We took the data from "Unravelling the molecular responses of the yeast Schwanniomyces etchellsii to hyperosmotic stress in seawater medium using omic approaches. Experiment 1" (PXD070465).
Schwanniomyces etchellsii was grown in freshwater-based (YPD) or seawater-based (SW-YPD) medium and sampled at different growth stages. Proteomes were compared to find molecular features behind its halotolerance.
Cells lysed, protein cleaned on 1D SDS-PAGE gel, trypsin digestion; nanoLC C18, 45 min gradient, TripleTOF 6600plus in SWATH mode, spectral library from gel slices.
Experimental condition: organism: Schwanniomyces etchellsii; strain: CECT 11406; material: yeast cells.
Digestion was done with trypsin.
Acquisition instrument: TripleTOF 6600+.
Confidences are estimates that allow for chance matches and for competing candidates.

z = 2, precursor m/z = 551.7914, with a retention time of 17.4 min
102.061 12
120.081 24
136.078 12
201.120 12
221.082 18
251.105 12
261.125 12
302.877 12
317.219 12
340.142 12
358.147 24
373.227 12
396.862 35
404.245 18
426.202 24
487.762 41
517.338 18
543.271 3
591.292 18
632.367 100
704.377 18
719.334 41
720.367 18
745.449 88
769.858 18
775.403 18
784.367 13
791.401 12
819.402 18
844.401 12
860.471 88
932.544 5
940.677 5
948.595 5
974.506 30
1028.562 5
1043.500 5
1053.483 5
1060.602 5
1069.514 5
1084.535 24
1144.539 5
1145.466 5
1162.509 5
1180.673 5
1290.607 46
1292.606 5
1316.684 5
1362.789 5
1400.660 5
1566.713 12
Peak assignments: y3 +GIK (317.219) | y4 +S (404.245) | y5 +L (517.338) | y6 +D (632.367) | y7 +I (745.449) | y7(2+) (373.227) | y8 +D (860.471) | y9 +N (974.506) | y9(2+) (487.762) | prec-NH3(2+) (543.271)
Rank 1: GANDIDLSGIK, probability 0.99
Modifications: none
Elemental formula: C46H79N13O18
Monoisotopic mass: 1101.5666 Da
Precursor error: +1.5 ppm
Share of listed intensity explained: 43%
Measured neutral mass: 1101.568 Da
Residues the ladder does not order: G1-A2, G9-K11